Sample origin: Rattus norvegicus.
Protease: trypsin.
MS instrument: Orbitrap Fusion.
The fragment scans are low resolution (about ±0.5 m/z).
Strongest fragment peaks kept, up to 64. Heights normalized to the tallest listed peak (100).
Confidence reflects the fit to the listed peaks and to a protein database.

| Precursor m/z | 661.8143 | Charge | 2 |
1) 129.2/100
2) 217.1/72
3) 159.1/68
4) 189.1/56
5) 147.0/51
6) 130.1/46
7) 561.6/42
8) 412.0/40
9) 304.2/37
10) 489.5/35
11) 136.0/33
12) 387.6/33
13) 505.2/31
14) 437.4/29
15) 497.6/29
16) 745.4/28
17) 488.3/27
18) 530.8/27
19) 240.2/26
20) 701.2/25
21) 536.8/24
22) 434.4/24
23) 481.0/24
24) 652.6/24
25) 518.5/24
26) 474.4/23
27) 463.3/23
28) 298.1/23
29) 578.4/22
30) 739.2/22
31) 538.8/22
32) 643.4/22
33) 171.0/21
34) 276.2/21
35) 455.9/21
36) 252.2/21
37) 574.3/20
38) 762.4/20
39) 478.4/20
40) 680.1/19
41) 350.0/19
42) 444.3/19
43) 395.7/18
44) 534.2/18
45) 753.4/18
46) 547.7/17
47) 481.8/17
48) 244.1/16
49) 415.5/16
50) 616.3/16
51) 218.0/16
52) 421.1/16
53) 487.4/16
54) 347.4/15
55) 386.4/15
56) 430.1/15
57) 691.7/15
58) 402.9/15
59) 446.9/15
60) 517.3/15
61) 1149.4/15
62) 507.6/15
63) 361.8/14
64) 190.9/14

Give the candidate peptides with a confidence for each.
{"SESEKQEATWK": 0.99}

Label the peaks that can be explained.
y1-H2O at 129.2, y1 at 147.0, imm W at 159.1, a2 at 189.1, b2 at 217.1, a3 at 276.2, b3 at 304.2, y3 at 434.4, y4-NH3 at 488.3, y4 at 505.2, y5-H2O at 616.3, y6-NH3 at 745.4, y6 at 762.4

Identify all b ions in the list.
b2 and b3.

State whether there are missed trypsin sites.
n = 1; after K5.